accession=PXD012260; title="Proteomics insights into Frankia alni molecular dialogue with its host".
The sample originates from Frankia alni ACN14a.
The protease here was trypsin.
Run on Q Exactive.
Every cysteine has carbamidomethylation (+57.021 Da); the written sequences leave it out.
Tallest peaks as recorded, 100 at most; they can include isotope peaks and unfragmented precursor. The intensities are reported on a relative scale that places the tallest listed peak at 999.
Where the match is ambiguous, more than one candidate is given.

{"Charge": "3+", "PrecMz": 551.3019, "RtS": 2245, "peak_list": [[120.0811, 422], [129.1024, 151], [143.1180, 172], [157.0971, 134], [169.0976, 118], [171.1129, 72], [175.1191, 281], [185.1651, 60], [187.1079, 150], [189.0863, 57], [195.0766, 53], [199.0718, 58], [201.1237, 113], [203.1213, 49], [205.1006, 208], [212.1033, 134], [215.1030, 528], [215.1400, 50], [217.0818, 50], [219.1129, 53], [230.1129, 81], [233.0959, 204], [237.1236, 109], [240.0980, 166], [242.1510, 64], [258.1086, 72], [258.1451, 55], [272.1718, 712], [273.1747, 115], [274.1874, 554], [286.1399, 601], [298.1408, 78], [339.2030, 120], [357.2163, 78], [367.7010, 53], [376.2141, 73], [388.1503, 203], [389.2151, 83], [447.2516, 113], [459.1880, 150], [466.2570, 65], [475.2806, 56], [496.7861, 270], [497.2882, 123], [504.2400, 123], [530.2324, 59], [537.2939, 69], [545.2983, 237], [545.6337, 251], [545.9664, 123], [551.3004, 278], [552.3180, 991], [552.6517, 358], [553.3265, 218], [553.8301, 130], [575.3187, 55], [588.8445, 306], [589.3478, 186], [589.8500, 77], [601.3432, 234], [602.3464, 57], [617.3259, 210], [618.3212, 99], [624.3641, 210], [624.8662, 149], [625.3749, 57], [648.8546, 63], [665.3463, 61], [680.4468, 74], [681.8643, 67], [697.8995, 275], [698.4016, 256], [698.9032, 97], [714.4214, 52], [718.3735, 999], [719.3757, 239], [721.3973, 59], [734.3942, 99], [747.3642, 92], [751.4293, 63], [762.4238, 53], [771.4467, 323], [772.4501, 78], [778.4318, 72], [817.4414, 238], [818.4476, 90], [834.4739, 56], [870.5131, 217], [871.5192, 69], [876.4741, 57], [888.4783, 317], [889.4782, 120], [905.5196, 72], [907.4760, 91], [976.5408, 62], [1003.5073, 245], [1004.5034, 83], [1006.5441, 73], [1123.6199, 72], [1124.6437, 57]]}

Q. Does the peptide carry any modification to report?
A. Modifications to report: none.

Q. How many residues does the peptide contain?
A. 15 residues.

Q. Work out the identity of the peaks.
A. 272.1718 y2, 120.0811 immonium F, 588.8445 y11++, 175.1191 y1, 551.3004 precursor+++, 697.8995 y13++, 496.7861 y9++, 698.4016 y13++ isotope, 545.6337 precursor-H2O+++ isotope, 545.2983 precursor-H2O+++, 624.3641 y12++, 388.1503 b3-NH3, 589.3478 y11++ isotope, 240.0980 b2-H2O, 459.1880 b4-NH3, 624.8662 y12++ isotope, 545.9664 precursor-H2O+++ 2nd isotope, 497.2882 y9++ isotope, 339.2030 internal VAAP, 273.1747 y2 isotope, 447.2516 y8++, 734.3942 y6-NH3, 698.9032 y13++ 2nd isotope, 230.1129 a2, 589.8500 y11++ 2nd isotope, 376.2141 y6++, 258.1086 b2, 681.8643 b13-H2O++, 242.1510 internal VAA, 876.4741 y8-NH3, 367.7010 y6-NH3++, 762.4238 y14++

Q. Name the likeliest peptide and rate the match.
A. QEFAAIVAAPPREPR (high)
Another precursor seems to contribute: VDAVTLDDVR (2+), giving 215.1030 b2, 274.1874 y2, 286.1399 b3, 389.2151 y3, 504.2400 y4, 617.3259 y5, 718.3735 y6, 817.4414 y7, 888.4783 y8, 1003.5073 y9